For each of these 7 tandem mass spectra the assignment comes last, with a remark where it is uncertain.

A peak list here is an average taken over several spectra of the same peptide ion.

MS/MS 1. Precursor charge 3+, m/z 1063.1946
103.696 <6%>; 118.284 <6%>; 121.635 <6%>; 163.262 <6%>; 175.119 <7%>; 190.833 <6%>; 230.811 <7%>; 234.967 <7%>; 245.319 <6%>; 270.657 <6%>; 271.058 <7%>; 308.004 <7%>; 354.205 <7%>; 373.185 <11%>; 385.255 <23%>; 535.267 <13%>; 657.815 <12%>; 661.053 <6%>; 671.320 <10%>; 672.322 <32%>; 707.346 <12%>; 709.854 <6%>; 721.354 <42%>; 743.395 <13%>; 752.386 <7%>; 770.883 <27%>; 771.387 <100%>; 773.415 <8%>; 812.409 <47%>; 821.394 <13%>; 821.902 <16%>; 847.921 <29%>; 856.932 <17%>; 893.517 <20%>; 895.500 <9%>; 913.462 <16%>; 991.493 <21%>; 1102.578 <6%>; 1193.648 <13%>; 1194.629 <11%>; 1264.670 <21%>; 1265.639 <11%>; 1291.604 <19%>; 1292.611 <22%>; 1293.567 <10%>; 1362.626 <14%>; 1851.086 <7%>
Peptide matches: {"(itraq4)-FGGEHVPNSPFQVTALAGDQPTVQT(ph)PLR": "likely, 80%", "(itraq4)-FGGEHVPNSPFQVTALAGDQPT(ph)VQTPLR": "unlikely, 5%"}
Identified fragments, taking the likeliest candidate: 175.12 is y1, 385.26 is y3, 991.49 is y8, 1291.60 is y11, 1362.63 is y12, 535.27 is b4, 672.32 is b5, 771.39 is b6, 721.35 is b12++, 770.88 is b13++, 821.39 is b14++, 856.93 is b15++, 913.46 is b16++, 893.52 is y8-H3PO4, 1264.67 is y12-H3PO4, 812.41 is b14-H2O++, 847.92 is b15-H2O++, 743.40 is a6, 373.19 is int(PFQ), 671.32 is int(PNSPFQ), 821.90 is b14++ M+1, 1292.61 is y11 M+1

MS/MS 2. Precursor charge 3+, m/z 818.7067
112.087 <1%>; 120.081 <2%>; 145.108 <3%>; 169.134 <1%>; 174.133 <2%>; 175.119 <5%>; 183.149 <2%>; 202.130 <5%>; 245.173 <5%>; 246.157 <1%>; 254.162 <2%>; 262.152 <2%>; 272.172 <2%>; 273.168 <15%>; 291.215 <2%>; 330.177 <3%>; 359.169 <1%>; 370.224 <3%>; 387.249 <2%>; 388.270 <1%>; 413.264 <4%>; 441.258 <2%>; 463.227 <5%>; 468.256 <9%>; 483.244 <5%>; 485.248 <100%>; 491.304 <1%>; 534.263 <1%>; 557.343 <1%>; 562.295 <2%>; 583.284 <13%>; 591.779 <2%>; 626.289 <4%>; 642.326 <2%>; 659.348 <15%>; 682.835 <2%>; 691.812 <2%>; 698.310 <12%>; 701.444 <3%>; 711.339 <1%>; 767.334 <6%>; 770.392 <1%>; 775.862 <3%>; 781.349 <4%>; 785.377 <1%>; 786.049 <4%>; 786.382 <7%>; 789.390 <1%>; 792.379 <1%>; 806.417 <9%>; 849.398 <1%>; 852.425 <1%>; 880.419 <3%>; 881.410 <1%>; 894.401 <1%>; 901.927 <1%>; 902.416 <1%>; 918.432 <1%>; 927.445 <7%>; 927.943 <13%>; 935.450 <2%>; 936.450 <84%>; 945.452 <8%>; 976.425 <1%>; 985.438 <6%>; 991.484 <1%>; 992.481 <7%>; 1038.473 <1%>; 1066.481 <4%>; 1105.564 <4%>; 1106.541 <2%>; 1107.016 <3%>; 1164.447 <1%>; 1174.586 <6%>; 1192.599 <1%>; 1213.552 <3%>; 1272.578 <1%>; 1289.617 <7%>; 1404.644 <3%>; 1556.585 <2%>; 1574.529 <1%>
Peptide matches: {"(itraq4)-GAPDPRVDDDS(ph)LGEFPVSNSR": "confident, 99%"}
Identified fragments: 175.12 is y1, 262.15 is y2, 463.23 is y4, 562.30 is y5, 659.35 is y6, 330.18 is y6++, 806.42 is y7, 935.45 is y8, 992.48 is y9, 1105.56 is y10, 985.44 is y17++, 202.13 is b1, 273.17 is b2, 370.22 is b3, 485.25 is b4, 534.26 is b9++, 591.78 is b10++, 359.17 is y3-NH3, 642.33 is y6-NH3, 789.39 is y7-NH3, 918.43 is y8-NH3, 1174.59 is y11-H3PO4, 1289.62 is y12-H3PO4, 1404.64 is y13-H3PO4, 936.45 is y17-H3PO4++, 976.43 is y17-H2O++, 626.29 is b11-H3PO4++, 682.84 is b12-H3PO4++, 711.34 is b13-H3PO4++, 775.86 is b14-H3PO4++, 849.40 is b15-H3PO4++, 174.13 is a1, 245.17 is a2, 786.05 is parent-H3PO4+++, 254.16 is int(PR), 468.26 is int(DPRV), 583.28 is int(PRVDD), 698.31 is int(PRVDDD), 112.09 is imm(R-NH3), 120.08 is imm(F), 145.11 is intact tag, 786.38 is parent-H3PO4+++ M+1

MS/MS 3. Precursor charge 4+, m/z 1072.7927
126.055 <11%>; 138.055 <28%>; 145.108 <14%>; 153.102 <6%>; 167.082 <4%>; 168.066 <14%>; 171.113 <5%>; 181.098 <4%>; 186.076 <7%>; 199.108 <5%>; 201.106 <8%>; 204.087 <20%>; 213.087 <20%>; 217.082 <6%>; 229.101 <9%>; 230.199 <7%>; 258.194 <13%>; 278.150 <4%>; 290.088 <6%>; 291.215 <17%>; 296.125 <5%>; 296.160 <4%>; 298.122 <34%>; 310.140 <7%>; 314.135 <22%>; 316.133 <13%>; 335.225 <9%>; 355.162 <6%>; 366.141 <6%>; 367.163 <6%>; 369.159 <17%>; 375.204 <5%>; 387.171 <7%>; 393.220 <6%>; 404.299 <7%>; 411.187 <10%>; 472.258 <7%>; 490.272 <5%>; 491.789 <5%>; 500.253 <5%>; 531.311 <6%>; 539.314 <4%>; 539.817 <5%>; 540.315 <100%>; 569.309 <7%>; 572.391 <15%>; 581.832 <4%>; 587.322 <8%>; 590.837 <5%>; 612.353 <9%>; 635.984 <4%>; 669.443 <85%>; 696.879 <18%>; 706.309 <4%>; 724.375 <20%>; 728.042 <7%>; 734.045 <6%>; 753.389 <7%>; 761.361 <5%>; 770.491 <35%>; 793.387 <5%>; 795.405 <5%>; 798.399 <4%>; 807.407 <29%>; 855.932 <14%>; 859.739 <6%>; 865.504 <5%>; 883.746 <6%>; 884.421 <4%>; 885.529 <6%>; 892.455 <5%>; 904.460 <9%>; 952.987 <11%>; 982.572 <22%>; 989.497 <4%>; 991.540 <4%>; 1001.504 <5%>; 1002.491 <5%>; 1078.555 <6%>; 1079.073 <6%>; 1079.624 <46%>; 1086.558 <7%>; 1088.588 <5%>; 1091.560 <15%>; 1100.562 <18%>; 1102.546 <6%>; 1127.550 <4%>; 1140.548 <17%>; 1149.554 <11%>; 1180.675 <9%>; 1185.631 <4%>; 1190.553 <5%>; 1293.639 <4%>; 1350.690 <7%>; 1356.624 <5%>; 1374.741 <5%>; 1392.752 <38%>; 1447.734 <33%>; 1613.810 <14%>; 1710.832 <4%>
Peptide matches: {"(itraq4)-IPQEPRPSPEGDPS(ph)PPPPPTPMSALVPDTPPDTPPALK(itraq4)": "confident, 99%"}
Identified fragments: 291.22 is y1, 404.30 is y2, 572.39 is y4, 669.44 is y5, 335.23 is y5++, 770.49 is y6, 982.57 is y8, 491.79 is y8++, 1079.62 is y9, 540.32 is y9++, 1180.68 is y10, 590.84 is y10++, 1392.75 is y12, 696.88 is y12++, 258.19 is b1, 612.35 is b4, 865.50 is b6, 1447.73 is b12, 724.38 is b12++, 1149.55 is b20++, 531.31 is y9-H2O++, 581.83 is y10-H2O++, 1374.74 is y12-H2O, 1613.81 is b14-H3PO4, 807.41 is b14-H3PO4++, 855.93 is b15-H3PO4++, 904.46 is b16-H3PO4++, 952.99 is b17-H3PO4++, 1100.56 is b20-H3PO4++, 1140.55 is b20-H2O++, 1293.64 is b24-H3PO4++, 230.20 is a1, 171.11 is int(PT-CO), 181.10 is int(PT-H2O), 199.11 is int(PT), 201.11 is int(PM-CO), 213.09 is int(DP), 217.08 is int(DT), 229.10 is int(PM), 278.15 is int(PPT-H2O), 296.13 is int(SPE-H2O), 296.16 is int(PPT), 298.12 is int(PMS-H2O), 310.14 is int(PPD), 314.14 is int(SPE), 316.13 is int(PMS), 355.16 is int(PQE), 387.17 is int(PMSA), 393.22 is int(PPPT), 411.19 is int(PSPE), 490.27 is int(PPPPT), 500.25 is int(PMSAL), 587.32 is int(PPPPPT), 145.11 is intact tag

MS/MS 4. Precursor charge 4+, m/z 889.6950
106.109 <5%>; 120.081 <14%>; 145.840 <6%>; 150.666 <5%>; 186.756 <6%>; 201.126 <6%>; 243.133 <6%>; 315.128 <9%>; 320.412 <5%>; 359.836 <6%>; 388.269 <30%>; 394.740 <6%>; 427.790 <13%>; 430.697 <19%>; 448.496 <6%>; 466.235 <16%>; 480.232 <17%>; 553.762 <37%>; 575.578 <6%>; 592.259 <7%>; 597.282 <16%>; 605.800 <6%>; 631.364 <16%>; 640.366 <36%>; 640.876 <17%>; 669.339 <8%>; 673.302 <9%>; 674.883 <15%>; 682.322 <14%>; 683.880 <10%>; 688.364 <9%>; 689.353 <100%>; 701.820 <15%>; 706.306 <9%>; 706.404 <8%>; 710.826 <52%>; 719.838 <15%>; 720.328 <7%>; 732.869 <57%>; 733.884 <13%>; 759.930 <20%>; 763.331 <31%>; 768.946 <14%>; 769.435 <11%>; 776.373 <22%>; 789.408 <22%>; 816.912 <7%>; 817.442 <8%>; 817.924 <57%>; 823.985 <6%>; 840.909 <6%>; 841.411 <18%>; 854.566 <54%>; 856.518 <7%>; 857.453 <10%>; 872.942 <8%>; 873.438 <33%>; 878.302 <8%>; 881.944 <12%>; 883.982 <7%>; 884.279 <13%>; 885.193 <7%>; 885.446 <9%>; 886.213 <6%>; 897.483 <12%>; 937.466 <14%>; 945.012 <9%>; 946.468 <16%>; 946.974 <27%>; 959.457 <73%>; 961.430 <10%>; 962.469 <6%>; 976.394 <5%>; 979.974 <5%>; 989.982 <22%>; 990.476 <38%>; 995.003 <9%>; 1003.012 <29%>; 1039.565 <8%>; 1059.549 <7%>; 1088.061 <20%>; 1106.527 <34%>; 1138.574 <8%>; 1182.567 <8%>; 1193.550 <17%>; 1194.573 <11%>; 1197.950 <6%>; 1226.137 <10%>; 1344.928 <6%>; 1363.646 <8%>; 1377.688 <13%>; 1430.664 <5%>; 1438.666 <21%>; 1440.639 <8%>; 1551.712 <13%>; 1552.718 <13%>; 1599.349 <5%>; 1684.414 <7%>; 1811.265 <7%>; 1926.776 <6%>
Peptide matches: {"(itraq4)-ADSSSGGGPVFSSTGILEQGLSPGDSS(ph)PPK(itraq4)PK(itraq4)": "likely, 70%", "(itraq4)-ADSSSGGGPVFSSTGILEQGLSPGDS(ph)SPPK(itraq4)PK(itraq4)": "unlikely, 25%"}
Identified fragments, taking the likeliest candidate: 388.27 is y2, 854.57 is y5, 427.79 is y5++, 1377.69 is y10, 689.35 is y10++, 732.87 is y11++, 789.41 is y12++, 817.92 is y13++, 881.94 is y14++, 946.47 is y15++, 1003.01 is y16++, 1059.55 is y17++, 1088.06 is y18++, 1138.57 is y19++, 592.26 is b5, 706.31 is b7, 763.33 is b8, 959.46 is b10, 1106.53 is b11, 1193.55 is b12, 1438.67 is b15, 1551.71 is b16, 640.37 is y10-H3PO4++, 683.88 is y11-H3PO4++, 768.95 is y13-H3PO4++, 872.94 is y14-H2O++, 873.44 is y14-NH3++, 897.48 is y15-H3PO4++, 937.47 is y15-H2O++, 1363.65 is b14-H2O, 885.19 is parent-H2O++++, 885.45 is parent-NH3++++, 201.13 is int(LS), 243.13 is int(LE), 315.13 is int(EQG), 120.08 is imm(F), 640.88 is y10-H3PO4++ M+1, 769.44 is y13-H3PO4++ M+1, 946.97 is y15++ M+1, 1194.57 is b12 M+1, 1552.72 is b16 M+1

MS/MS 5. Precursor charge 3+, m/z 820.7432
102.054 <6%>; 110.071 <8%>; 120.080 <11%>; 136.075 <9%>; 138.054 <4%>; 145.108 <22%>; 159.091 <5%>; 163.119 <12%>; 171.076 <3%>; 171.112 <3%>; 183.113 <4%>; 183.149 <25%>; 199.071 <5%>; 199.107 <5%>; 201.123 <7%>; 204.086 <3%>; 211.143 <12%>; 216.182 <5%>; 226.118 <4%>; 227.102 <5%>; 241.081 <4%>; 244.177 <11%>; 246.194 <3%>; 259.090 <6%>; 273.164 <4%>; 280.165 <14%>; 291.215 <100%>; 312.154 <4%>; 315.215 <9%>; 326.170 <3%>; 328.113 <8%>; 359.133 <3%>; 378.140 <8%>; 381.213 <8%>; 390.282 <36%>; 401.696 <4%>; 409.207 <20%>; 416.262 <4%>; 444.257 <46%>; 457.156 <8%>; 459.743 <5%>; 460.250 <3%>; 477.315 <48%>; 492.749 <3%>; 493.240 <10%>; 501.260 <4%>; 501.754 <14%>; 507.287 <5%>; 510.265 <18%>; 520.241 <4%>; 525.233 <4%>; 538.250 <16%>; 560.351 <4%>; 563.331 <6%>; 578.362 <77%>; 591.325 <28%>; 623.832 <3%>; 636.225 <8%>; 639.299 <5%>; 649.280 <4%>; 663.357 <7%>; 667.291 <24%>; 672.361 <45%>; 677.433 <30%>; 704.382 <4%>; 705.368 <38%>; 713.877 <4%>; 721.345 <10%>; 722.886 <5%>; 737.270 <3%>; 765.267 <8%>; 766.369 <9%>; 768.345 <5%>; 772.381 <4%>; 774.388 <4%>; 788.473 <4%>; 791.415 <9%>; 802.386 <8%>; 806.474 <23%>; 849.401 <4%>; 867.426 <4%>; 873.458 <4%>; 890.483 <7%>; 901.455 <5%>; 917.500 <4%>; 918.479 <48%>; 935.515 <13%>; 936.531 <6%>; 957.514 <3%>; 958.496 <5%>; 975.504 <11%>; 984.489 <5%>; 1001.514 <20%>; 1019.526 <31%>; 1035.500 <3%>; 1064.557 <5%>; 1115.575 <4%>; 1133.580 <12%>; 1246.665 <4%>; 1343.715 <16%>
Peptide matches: {"(itraq4)-VAEFNNVTPLS(ph)EEEVTSVK(itraq4)": "confident, 99%"}
Identified fragments: 291.22 is y1, 390.28 is y2, 477.32 is y3, 578.36 is y4, 677.43 is y5, 806.47 is y6, 935.52 is y7, 1064.56 is y8, 721.35 is y11++, 244.18 is b1, 315.22 is b2, 444.26 is b3, 591.33 is b4, 705.37 is b5, 918.48 is b7, 1019.53 is b8, 560.35 is y4-H2O, 917.50 is y7-H2O, 459.74 is y7-NH3++, 1133.58 is y9-H3PO4, 1246.67 is y10-H3PO4, 623.83 is y10-H3PO4++, 1343.72 is y11-H3PO4, 672.36 is y11-H3PO4++, 722.89 is y12-H3PO4++, 802.39 is b6-NH3, 901.46 is b7-NH3, 1001.51 is b8-H2O, 216.18 is a1, 416.26 is a3, 563.33 is a4, 890.48 is a7, 171.11 is int(TP-CO), 183.11 is int(VT-H2O), 183.15 is int(PL-CO), 199.11 is int(TP), 201.12 is int(VT), 211.14 is int(PL), 241.08 is int(EE-H2O), 259.09 is int(EE), 378.14 is int(PLS(ph)), 636.23 is int(PLS(ph)EE), 765.27 is int(PLS(ph)EEE), 102.05 is imm(E), 120.08 is imm(F), 145.11 is intact tag, 460.25 is y7-NH3++ M+1, 936.53 is y7 M+1

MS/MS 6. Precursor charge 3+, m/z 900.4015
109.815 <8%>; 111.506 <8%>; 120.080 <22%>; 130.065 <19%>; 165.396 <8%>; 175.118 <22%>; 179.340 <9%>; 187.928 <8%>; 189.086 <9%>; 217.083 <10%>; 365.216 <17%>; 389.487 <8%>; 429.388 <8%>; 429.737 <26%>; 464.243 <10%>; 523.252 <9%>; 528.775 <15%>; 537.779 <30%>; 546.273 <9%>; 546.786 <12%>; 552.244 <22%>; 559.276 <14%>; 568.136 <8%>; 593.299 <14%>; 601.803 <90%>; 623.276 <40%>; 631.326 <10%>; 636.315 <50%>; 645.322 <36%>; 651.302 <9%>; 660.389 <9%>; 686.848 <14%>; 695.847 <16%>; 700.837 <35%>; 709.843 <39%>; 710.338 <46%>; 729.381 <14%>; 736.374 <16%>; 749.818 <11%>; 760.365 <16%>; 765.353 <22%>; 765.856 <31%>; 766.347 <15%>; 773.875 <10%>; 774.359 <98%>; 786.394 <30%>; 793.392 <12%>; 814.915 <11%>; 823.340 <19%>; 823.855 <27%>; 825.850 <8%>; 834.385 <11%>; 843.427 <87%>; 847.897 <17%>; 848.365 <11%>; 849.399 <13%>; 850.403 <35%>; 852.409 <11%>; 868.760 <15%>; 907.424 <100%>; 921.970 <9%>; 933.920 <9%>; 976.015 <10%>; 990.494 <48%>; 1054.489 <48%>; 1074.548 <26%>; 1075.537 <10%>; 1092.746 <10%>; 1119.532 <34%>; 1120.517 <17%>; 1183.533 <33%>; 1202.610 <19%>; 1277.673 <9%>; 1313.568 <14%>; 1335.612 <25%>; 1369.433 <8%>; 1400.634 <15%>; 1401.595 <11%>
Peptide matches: {"(itraq4)-K(itraq4)GWS(ph)ESEQSEEFGGGIATM(ox)ER": "confident, 98%"}
Identified fragments: 175.12 is y1, 552.24 is y4, 623.28 is y5, 736.37 is y6, 793.39 is y7, 850.40 is y8, 907.42 is y9, 1054.49 is y10, 1183.53 is y11, 660.39 is b3, 823.34 is b11++, 559.28 is y5-CH4SO, 729.38 is y7-CH4SO, 786.39 is y8-CH4SO, 843.43 is y9-CH4SO, 990.49 is y10-CH4SO, 1119.53 is y11-CH4SO, 1335.61 is y13-CH4SO, 365.22 is b4-H3PO4++, 429.74 is b5-H3PO4++, 1074.55 is b7-H3PO4, 537.78 is b7-H3PO4++, 1202.61 is b8-H3PO4, 601.80 is b8-H3PO4++, 645.32 is b9-H3PO4++, 709.84 is b10-H3PO4++, 749.82 is b10-H2O++, 774.36 is b11-H3PO4++, 847.90 is b12-H3PO4++, 189.09 is int(ES-CO), 217.08 is int(ES), 120.08 is imm(F), 710.34 is b10-H3PO4++ M+1, 823.86 is b11++ M+1, 1075.54 is b7-H3PO4 M+1, 1120.52 is y11-CH4SO M+1

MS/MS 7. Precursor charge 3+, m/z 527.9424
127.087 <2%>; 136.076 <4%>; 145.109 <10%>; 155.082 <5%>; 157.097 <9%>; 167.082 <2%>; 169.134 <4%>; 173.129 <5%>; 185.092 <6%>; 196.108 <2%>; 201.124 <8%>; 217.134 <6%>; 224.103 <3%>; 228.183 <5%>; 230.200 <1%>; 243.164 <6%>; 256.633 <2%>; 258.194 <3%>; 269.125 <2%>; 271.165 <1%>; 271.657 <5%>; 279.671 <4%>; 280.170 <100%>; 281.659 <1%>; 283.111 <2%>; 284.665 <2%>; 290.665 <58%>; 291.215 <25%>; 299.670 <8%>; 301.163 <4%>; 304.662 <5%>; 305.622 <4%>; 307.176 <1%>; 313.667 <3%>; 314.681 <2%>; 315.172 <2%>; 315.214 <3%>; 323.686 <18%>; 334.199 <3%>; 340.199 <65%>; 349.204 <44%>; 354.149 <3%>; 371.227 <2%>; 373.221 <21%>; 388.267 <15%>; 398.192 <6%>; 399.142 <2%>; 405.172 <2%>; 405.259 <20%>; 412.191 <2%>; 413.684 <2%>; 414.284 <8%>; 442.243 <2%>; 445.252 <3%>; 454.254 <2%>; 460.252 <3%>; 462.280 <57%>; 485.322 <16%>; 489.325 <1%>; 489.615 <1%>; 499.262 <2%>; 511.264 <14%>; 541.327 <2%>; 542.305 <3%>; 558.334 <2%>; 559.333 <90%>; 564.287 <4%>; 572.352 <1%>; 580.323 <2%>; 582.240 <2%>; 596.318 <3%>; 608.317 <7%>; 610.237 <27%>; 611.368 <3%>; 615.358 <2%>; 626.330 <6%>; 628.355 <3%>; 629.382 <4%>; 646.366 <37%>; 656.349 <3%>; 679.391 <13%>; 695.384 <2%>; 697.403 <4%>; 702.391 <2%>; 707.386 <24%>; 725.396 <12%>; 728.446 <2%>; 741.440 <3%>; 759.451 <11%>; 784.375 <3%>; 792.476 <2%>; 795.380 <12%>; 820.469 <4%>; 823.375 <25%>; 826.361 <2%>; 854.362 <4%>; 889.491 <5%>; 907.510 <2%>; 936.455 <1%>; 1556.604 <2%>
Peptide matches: {"(itraq4)-LDSS(ph)PVLSPGNK(itraq4)": "confident, 98%"}
Identified fragments: 291.22 is y1, 405.26 is y2, 462.28 is y3, 559.33 is y4, 280.17 is y4++, 646.37 is y5, 323.69 is y5++, 759.45 is y6, 258.19 is b1, 373.22 is b2, 460.25 is b3, 823.38 is b6, 936.46 is b7, 445.25 is y3-NH3, 541.33 is y4-H2O, 542.31 is y4-NH3, 271.66 is y4-NH3++, 628.36 is y5-H2O, 314.68 is y5-H2O++, 315.17 is y5-NH3++, 741.44 is y6-H2O, 371.23 is y6-H2O++, 442.24 is b3-H2O, 626.33 is b5-H3PO4, 725.40 is b6-H3PO4, 230.20 is a1, 795.38 is a6, 127.09 is int(PG-CO), 155.08 is int(PG), 157.10 is int(SP-CO), 167.08 is int(SP-H2O), 173.13 is int(LS-CO), 185.09 is int(SP), 201.12 is int(LS), 269.13 is int(PGN), 145.11 is intact tag

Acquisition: In terms of species, the sample is from Mus musculus. For these spectra the fragmentation method was HCD.